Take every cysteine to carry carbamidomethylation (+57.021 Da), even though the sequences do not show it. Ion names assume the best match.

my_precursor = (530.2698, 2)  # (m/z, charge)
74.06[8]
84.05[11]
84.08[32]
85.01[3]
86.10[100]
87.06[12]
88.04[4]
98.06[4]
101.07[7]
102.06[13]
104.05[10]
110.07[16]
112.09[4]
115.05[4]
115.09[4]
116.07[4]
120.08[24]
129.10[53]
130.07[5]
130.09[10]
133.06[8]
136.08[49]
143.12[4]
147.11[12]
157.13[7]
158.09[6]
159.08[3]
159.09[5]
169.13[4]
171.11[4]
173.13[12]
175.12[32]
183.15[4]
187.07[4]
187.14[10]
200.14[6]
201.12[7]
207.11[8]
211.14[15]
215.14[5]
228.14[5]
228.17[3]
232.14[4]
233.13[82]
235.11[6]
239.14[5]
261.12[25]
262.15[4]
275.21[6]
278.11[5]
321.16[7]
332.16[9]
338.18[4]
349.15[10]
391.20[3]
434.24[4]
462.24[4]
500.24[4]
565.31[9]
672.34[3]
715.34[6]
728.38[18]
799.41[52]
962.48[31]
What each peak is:
86.10,Imm-L/I
233.13,a2
799.41,y6
136.08,Imm-Y
175.12,y1
962.48,y7
261.12,b2
728.38,y5
87.06,Imm-N
349.15,internal AYN
332.16,b3
565.31,y4
207.11,internal YA-CO
321.16,y2-NH3
200.14,internal NL-CO
158.09,y1-NH3
235.11,internal YA
278.11,internal YN
228.14,internal NL
338.18,y2
112.09,Imm-R-NH3
462.24,internal AYNL
434.24,y3-NH3
391.20,internal YNL
Call: PYAYNLYR - 0.99
Modified residues: none
Chemical formula: C51H70N12O13
Explained intensity: 58%
Backbone bonds with an ion: 6 of 7
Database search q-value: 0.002
Protein match: Hydrazine synthase subunit alpha (kuste2861, Q1Q0T2)
Protein positions: 209-216
Protein's organism: Kuenenia stuttgartiensis
Neutral mass: 1058.525 Da
Specificity: one end was not made by the enzyme
Residues whose order the peaks leave open: N5-L6

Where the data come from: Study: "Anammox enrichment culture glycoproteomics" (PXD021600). Species listed for the study: Candidatus Kuenenia stuttgartensis and Candidatus Brocadia sapporoensis. Conditions of this sample: material: enrichment culture biomass. Proteins were digested with trypsin. Setup: Q Exactive, HCD.